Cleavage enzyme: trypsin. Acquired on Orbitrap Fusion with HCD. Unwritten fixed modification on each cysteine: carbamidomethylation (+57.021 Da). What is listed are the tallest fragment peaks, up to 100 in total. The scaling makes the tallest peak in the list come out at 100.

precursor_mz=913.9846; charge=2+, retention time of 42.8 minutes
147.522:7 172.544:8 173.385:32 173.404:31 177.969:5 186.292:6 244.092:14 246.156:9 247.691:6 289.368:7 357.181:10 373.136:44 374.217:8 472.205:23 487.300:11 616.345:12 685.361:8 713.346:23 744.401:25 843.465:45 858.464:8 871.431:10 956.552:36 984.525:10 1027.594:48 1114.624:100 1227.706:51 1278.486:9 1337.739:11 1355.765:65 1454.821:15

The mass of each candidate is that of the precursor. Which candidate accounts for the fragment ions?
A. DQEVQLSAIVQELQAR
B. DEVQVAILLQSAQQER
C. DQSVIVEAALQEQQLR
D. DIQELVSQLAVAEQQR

Select A (DQEVQLSAIVQELQAR).

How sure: 0.99
Marked peaks:
mz,ion
1114.624,y10
1355.765,y12
1227.706,y11
1027.594,y9
843.465,y7
373.136,b3
956.552,y8
744.401,y6
713.346,b6
472.205,b4
1454.821,y13
244.092,b2
616.345,y5
487.300,y4
1337.739,y12-H2O
246.156,y2
374.217,y3